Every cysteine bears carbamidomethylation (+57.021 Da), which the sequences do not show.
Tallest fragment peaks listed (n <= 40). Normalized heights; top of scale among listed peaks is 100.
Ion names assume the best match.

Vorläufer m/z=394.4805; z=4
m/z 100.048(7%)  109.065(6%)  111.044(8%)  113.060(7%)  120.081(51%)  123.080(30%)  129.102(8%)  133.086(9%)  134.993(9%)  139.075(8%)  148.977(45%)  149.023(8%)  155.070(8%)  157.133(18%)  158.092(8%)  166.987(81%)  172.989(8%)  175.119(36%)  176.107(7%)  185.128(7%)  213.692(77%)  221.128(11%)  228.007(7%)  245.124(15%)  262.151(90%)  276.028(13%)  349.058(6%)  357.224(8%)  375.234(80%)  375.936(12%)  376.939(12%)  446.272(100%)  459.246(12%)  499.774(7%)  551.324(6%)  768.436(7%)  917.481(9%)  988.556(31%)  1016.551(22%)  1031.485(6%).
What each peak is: y1 (175.12); y2 (262.15); y3 (375.23); y4 (446.27); b8 (917.48); b8++ (459.25); b9 (1016.55); y1-NH3 (158.09); y2-NH3 (245.12); y3-H2O (357.22); b9-H2O++ (499.77); a2 (221.13); a9 (988.56); internal LA-CO (157.13); internal LA (185.13); F immonium (120.08)
Potential peptides:
1. FTRKPTGEVLAISR 0.90
Molecular formula: C70H119N21O20; Matched intensity: 56%; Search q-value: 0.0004; Species: Synechocystis sp.; Order not fixed by the main ion series: F1-E8

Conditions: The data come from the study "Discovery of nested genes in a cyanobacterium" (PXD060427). The origin of the sample is Synechocystis sp. PCC 6803. The study combined ribosome profiling and deep proteomics to identify nested genes in the cyanobacterium Synechocystis sp. PCC 6803. FLAG-tagged proteins, including nested-gene products and their host-gene products, with sfGFP-FLAG as control, were expressed from a rhamnose-inducible plasmid and subjected to anti-FLAG co-immunoprecipitation in triplicate. Sample details: strain: PCC 6803; material: cells; genotype: wild type with plasmid pVZ322S expressing Chr1_116115-3xFLAG; treatment: bait: Chr1_116115-3xFLAG; time: 24 h after rhamnose induction; medium: CD medium (high-density cultivation); extract: anti-FLAG co-immunoprecipitation eluate. Digestion protease: trypsin. Mass spectrometer: Q Exactive HF. These are deconvoluted peaks, so an ion of higher charge, the precursor included, can appear at its 1+ m/z.